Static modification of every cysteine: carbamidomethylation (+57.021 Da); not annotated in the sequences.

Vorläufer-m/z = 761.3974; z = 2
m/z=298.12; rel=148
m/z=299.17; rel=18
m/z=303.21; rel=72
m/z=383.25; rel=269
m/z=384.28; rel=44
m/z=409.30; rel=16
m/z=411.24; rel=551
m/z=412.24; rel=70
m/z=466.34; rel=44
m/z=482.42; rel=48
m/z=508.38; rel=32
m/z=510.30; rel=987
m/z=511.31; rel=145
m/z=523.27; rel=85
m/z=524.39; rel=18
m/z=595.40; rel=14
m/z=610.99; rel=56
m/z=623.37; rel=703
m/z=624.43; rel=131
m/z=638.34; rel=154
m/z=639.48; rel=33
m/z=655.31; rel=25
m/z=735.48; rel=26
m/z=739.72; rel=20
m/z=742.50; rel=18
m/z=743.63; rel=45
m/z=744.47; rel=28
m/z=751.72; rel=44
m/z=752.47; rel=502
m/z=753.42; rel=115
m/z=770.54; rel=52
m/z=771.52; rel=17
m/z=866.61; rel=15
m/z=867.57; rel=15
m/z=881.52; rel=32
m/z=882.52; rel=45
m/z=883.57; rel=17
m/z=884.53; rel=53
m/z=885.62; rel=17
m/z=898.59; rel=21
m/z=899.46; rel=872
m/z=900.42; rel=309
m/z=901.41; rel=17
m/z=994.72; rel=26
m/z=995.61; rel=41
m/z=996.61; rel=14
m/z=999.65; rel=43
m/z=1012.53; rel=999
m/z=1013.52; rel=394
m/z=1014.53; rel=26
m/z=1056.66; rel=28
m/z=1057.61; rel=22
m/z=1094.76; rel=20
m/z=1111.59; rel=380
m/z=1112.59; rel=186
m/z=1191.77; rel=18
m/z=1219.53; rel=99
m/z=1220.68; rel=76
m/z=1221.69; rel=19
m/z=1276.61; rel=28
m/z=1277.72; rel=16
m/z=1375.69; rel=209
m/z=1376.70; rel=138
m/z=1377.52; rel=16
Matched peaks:
* 303.21 = y3
* 466.34 = y4
* 523.27 = y5
* 638.34 = y6
* 899.46 = y8
* 1012.53 = y9
* 1111.59 = y10
* 298.12 = b3
* 411.24 = b4
* 510.30 = b5
* 623.37 = b6
* 770.54 = b7
* 884.53 = b8
* 999.65 = b9
* 1056.66 = b10
* 1219.53 = b11
* 1276.61 = b12
* 1375.69 = b13
* 735.48 = y7-NH3
* 881.52 = y8-H2O
* 882.52 = y8-NH3
* 995.61 = y9-NH3
* 383.25 = a4
* 482.42 = a5
* 412.24 = b4 iso1
* 511.31 = b5 iso1
* 524.39 = y5 iso1
* 624.43 = b6 iso1
* 639.48 = y6 iso1
* 771.52 = b7 iso1
* 883.57 = y8-NH3 iso1
* 885.62 = b8 iso1
* 900.42 = y8 iso1
* 996.61 = y9-NH3 iso1
* 1013.52 = y9 iso1
* 1057.61 = b10 iso1
* 1112.59 = y10 iso1
* 1220.68 = b11 iso1
* 1277.72 = b12 iso1
* 1376.70 = b13 iso1
Proposed sequence: (+26)-VGDIVIFNDGYGVK (fairly high)
Calculated mass: 1520.7875 Da
Matched intensity: 87%
Backbone bonds with an ion: 11 of 13
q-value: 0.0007
Measured neutral mass: 1520.780 Da

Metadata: Proteins were subjected to digestion with trypsin. Mass spectrometer: LTQ Orbitrap Velos. Low-resolution MS/MS; allow 0.5 m/z on fragment masses.